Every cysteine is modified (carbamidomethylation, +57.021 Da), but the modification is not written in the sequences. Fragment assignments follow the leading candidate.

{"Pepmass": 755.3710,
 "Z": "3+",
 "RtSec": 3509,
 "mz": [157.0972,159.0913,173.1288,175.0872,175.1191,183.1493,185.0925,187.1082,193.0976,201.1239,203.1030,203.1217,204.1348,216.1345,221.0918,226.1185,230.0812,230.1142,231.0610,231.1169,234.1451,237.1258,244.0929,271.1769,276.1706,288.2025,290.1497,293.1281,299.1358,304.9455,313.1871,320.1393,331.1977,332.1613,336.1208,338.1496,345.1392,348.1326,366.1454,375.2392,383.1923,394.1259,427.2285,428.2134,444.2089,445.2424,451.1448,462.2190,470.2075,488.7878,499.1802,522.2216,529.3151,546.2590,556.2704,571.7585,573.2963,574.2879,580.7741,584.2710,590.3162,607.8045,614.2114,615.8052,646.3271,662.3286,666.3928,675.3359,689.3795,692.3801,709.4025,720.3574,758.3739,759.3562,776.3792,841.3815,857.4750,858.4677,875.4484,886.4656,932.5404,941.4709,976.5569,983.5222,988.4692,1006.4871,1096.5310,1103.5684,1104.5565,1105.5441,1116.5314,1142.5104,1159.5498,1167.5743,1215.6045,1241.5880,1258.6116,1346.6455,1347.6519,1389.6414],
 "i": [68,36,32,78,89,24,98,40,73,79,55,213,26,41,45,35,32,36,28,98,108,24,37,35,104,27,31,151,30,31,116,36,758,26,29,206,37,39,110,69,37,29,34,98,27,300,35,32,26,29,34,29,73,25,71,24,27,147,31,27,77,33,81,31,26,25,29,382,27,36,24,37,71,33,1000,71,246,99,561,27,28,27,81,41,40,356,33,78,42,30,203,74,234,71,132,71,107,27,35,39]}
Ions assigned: 157.10 y3-H2O²⁺ | 173.13 internal-VT-CO | 185.09 internal-PS | 193.10 internal-YG-CO | 201.12 internal-VT | 203.10 internal-TT | 203.12 internal-VM-CO | 216.13 y2-H2O | 221.09 internal-YG | 231.06 internal-DD | 231.12 internal-VM | 234.15 y2 | 244.09 internal-EN | 271.18 internal-VK(+43.01) | 276.17 b2 | 299.14 internal-NPS | 313.19 y3-H2O | 331.20 y3 | 332.16 internal-MVT | 336.12 internal-GYD | 345.14 internal-TEN | 375.24 b3 | 394.13 internal-YDD | 427.23 y4-H2O | 428.21 y4-NH3 | 445.24 y4 | 451.14 internal-GYDD | 499.18 internal-YGYD | 529.32 b4-NH3 | 556.27 y5-H2O | 571.76 b9-NH3²⁺ | 574.29 y5 | 675.34 y6 | 692.38 b5-NH3 | 709.40 b5 | 758.37 y7-H2O | 759.36 y7-NH3 | 776.38 y7 | 875.45 y8 | 988.47 y9-H2O | 1006.49 y9 | 1142.51 b9-NH3 | 1159.55 b9 | 1241.59 b10-NH3 | 1258.61 b10 | 1389.64 b11
Assignment: FKVK(+43.01)YGYDDVMVTTENPSK
P(correct): 0.90
Modifications: carbamylation on K4
Elemental formula: C101H154N24O33S
Calculated monoisotopic mass: 2263.0831 Da
Mass error: +3.6 ppm
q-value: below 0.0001
Protein: Vitellogenin domain-containing protein (DPMN_192633, A0A9D4BFA6)
Organism: Dreissena polymorpha

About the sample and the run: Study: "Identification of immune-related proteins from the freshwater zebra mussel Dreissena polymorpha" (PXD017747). The specimen is from Dreissena polymorpha. Proteins were subjected to digestion with trypsin. Instrument: Q Exactive HF.